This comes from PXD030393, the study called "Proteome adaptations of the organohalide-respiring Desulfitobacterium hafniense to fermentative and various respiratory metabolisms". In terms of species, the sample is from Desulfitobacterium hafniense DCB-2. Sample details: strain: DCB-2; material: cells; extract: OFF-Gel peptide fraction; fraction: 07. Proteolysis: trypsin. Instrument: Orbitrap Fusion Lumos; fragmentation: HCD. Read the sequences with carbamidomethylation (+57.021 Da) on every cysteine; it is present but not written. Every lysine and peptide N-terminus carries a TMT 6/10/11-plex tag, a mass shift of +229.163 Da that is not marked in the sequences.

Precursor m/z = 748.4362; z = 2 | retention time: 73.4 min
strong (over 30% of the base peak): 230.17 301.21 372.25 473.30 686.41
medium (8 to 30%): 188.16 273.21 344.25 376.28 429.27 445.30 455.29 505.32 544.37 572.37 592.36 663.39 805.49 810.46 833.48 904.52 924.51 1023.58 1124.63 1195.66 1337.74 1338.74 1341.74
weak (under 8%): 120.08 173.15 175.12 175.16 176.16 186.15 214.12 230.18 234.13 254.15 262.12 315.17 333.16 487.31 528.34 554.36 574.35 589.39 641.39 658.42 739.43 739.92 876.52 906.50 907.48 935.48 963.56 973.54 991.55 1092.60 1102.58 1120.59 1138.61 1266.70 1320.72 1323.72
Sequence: AATVNFASEK (0.99)
Molecular formula: C61[13C]8H112N14[15N]2O20
Monoisotopic mass: 1494.8448 Da
Precursor error: +8.7 ppm
Bond coverage: 9 of 9
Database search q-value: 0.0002
Measured neutral mass: 1494.858 Da
Order taken from the database: none
Annotated peaks: y1 = 376.28 | y2 = 505.32 | y3 = 592.36 | y4 = 663.39 | y5 = 810.46 | y6 = 924.51 | y7 = 1023.58 | y8 = 1124.63 | y9 = 1195.66 | b1 = 301.21 | b2 = 372.25 | b3 = 473.30 | b4 = 572.37 | b5 = 686.41 | b6 = 833.48 | b7 = 904.52 | b8 = 991.55 | b9 = 1120.59 | y2-H2O = 487.31 | y3-H2O = 574.35 | y6-H2O = 906.50 | y6-NH3 = 907.48 | b3-H2O = 455.29 | b4-H2O = 554.36 | b8-H2O = 973.54 | b9-H2O = 1102.58 | a1 = 273.21 | a2 = 344.25 | a3 = 445.30 | a4 = 544.37 | a5 = 658.42 | a6 = 805.49 | a7 = 876.52 | a8 = 963.56 | a9 = 1092.60 | p-H2O^2+ = 739.43 | p-NH3^2+ = 739.92 | VN internal = 214.12 | NF-CO internal = 234.13 | NF internal = 262.12 | TVN internal = 315.17 | NFA internal = 333.16 | immonium F = 120.08 | whole tag = 230.17